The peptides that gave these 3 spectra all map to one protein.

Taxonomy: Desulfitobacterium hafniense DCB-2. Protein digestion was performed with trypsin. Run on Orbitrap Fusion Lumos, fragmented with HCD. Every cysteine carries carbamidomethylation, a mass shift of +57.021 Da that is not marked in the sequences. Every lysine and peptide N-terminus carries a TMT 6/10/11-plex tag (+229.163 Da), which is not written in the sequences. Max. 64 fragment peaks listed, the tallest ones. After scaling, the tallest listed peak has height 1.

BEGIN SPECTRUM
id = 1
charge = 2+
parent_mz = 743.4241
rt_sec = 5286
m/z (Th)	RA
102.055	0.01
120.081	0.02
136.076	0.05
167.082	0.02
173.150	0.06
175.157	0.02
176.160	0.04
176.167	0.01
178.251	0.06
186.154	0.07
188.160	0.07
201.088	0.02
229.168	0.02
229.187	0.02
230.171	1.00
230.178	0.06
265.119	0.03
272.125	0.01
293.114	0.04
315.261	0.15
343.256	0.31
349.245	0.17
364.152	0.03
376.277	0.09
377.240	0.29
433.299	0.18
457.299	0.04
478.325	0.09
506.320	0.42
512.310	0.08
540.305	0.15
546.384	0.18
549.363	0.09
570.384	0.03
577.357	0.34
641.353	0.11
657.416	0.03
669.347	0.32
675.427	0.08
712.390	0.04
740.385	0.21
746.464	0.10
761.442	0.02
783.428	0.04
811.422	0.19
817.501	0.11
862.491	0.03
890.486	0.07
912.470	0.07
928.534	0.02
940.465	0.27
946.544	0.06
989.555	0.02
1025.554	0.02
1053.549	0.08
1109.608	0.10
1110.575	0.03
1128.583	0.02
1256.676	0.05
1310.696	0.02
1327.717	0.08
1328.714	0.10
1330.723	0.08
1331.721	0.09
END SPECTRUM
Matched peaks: y1 at 376.277 | y2 at 433.299 | y3 at 546.384 | y4 at 675.427 | y5 at 746.464 | y6 at 817.501 | y7 at 946.544 | y8 at 1109.608 | b1 at 377.240 | b2 at 540.305 | b3 at 669.347 | b4 at 740.385 | b5 at 811.422 | b6 at 940.465 | b7 at 1053.549 | b8 at 1110.575 | y4-H2O at 657.416 | y7-H2O at 928.534 | a1 at 349.245 | a2 at 512.310 | a3 at 641.353 | a4 at 712.390 | a5 at 783.428 | a6 at 912.470 | a7 at 1025.554 | internal-EA at 201.088 | internal-YE-CO at 265.119 | internal-EAA at 272.125 | internal-YE at 293.114 | internal-YEA at 364.152 | E immonium at 102.055 | F immonium at 120.081 | Y immonium at 136.076 | whole tag at 230.171
Top candidate: FYEAAELGK - 99%

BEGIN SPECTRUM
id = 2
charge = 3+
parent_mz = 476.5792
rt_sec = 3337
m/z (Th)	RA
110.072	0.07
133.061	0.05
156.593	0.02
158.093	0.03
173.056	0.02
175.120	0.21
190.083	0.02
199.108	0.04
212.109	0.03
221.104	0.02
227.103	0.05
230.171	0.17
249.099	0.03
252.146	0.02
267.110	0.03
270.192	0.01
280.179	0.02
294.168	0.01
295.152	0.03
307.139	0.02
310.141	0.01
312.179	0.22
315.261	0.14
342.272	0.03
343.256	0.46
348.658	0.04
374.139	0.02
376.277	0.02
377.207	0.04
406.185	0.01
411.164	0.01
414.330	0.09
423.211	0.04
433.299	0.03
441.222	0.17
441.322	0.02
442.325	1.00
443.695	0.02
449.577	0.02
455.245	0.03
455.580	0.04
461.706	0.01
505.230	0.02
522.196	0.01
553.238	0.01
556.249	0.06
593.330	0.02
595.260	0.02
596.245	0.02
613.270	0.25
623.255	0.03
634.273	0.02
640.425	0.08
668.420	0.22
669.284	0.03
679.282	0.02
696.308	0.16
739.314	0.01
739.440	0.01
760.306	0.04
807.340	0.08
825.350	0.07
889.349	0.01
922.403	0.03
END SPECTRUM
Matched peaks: y1 at 175.120 | y2 at 312.179 | y2^2 at 156.593 | y3 at 441.222 | y4 at 556.249 | y5 at 613.270 | y5^2 at 307.139 | y6 at 760.306 | y7 at 889.349 | b1 at 343.256 | b2 at 442.325 | b4 at 668.420 | y1-NH3 at 158.093 | y2-H2O at 294.168 | y2-NH3 at 295.152 | y3-H2O at 423.211 | y3-H2O^2 at 212.109 | y5-H2O at 595.260 | y5-NH3 at 596.245 | y6-CH4SO at 696.308 | y7-CH4SO at 825.350 | y8-CH4SO at 922.403 | a1 at 315.261 | a2 at 414.330 | a4 at 640.425 | precursor-CH4SO^3 at 455.245 | internal-GD at 173.056 | internal-PE-CO at 199.108 | internal-PE at 227.103 | internal-EH-H2O at 249.099 | internal-EH at 267.110 | internal-PEM[Oxidation] at 374.139 | H immonium at 110.072 | whole tag at 230.171 | precursor-CH4SO^3 M+1 at 455.580
Top candidate: IVPEM[Oxidation]GDEHR - 99%

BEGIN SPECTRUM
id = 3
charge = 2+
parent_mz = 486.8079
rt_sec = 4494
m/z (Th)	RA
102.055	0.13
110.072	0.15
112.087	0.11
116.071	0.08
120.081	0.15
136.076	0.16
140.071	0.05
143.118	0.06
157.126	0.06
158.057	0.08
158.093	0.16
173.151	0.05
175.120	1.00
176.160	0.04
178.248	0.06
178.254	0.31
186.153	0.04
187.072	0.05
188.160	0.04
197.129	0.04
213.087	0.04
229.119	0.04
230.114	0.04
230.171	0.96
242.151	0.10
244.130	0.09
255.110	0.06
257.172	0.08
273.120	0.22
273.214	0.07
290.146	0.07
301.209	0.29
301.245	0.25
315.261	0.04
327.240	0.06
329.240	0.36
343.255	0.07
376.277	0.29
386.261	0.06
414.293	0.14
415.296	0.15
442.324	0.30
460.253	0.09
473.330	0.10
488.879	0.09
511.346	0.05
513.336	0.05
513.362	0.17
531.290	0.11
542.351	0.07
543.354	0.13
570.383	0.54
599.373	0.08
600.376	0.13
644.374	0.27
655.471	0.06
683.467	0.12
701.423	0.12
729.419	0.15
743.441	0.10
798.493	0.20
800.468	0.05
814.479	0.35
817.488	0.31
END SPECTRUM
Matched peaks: y1 at 175.120 | y2 at 290.146 | y4 at 460.253 | y5 at 531.290 | y6 at 644.374 | b1 at 329.240 | b2 at 442.324 | b3 at 513.362 | b4 at 570.383 | b5 at 683.467 | b6 at 798.493 | y1-NH3 at 158.093 | y2-NH3 at 273.120 | a1 at 301.245 | a5 at 655.471 | internal-LAG at 242.151 | R-NH3 immonium at 112.087 | whole tag at 230.171
Top candidate: VLAGIDR - 98%

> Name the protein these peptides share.
Type I-B CRISPR-associated protein Cas8b/Csh1 (Dhaf_3939, B8FSG5).

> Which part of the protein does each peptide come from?
FYEAAELGK (222-230), VLAGIDR (372-378), IVPEMGDEHR (379-388).

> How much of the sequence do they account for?
That is 26 of 685 residues, so 4%.